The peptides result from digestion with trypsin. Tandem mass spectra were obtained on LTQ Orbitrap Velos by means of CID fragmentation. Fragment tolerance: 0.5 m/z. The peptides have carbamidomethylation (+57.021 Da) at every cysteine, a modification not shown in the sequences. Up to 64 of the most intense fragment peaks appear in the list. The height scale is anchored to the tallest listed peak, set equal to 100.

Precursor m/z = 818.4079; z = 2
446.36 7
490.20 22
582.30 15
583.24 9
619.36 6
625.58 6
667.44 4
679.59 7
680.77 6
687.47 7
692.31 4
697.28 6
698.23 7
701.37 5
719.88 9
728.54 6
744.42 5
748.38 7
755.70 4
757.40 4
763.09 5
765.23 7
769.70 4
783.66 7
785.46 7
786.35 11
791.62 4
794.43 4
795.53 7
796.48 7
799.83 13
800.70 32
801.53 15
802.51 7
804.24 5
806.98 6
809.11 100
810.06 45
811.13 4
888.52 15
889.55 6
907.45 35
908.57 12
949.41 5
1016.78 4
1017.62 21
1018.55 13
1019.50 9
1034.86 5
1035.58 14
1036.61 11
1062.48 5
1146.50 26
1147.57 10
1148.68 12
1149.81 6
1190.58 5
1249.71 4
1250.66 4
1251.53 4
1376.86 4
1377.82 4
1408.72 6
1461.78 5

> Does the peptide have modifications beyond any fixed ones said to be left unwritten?
No, there is none to report.

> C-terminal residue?
R (arginine).

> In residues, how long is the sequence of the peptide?
14 amino acid residues.

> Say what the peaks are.
446.36 y4+, 490.20 b4+, 619.36 b5+, 687.47 y6+, 748.38 b6+, 801.53 y7+, 802.51 y7+ iso1, 809.11 prec-H2O++, 888.52 y8+, 889.55 y8+ iso1, 949.41 b8+, 1017.62 y9+, 1018.55 y9+ iso1, 1062.48 b9+, 1146.50 y10+, 1147.57 y10+ iso1, 1190.58 b10+, 1408.72 y12+, 1461.78 b13+

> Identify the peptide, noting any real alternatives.
ARFDEESNLQLASR
Estimated probability: 0.99
Could also be: none

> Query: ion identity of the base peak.
It is prec-H2O++ at m/z 809.11: the whole peptide after loss of water.

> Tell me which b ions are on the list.
b4, b5, b6, b8, b9, b10 and b13.

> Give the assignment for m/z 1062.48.
The peak at m/z 1062.48 is the ion b9+, which here means the first 9 residues (ARFDEESNL), charge 1+.